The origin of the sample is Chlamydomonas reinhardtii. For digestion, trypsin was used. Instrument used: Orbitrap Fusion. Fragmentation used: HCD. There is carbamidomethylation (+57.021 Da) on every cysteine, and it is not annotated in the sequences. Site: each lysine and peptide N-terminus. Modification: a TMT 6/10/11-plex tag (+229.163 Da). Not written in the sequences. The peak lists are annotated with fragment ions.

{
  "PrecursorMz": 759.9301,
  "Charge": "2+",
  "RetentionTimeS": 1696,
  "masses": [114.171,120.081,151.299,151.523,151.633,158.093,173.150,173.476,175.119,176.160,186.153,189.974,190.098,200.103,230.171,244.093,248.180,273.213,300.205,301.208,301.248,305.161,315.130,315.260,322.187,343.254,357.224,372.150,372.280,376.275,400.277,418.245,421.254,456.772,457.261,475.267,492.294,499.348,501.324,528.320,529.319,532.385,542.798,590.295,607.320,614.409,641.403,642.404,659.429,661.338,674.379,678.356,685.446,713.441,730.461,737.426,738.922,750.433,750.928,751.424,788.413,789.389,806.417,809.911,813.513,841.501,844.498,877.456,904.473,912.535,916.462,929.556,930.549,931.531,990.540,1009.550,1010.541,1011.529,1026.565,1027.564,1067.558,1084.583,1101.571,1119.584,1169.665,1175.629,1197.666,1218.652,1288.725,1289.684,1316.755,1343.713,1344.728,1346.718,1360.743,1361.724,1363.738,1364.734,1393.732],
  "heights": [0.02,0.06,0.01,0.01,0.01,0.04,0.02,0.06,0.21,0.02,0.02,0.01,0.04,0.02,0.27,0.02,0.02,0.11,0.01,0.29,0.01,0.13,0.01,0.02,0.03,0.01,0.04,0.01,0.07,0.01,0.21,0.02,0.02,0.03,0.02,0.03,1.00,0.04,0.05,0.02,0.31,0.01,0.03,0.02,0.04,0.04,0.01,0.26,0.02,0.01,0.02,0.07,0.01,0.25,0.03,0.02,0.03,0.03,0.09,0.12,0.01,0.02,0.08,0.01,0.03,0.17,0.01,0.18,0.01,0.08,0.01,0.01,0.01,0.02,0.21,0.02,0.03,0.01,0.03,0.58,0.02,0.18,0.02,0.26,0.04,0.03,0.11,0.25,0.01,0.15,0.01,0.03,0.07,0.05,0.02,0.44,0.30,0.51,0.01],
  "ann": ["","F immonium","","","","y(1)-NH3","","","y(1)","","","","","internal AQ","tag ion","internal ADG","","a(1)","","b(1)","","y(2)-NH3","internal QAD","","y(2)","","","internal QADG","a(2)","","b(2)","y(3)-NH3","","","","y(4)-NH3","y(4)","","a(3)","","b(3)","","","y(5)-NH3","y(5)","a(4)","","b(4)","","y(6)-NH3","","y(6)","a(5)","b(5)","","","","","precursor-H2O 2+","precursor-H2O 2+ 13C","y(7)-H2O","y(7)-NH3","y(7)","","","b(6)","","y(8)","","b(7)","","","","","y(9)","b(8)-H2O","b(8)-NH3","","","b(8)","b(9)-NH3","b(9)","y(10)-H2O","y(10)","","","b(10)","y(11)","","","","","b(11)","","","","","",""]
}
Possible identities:
* AVELAQADGLFR - 0.99
Formula: C65[13C]4H112N17[15N]O20 | Mass error: +3.4 ppm | Share of listed intensity explained: 71% | Bonds covered: 11 of 11 | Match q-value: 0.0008 | Source protein: Clathrin heavy chain (CHLRE_02g101400v5, A0A2K3E2B8) | Protein positions: 1535-1546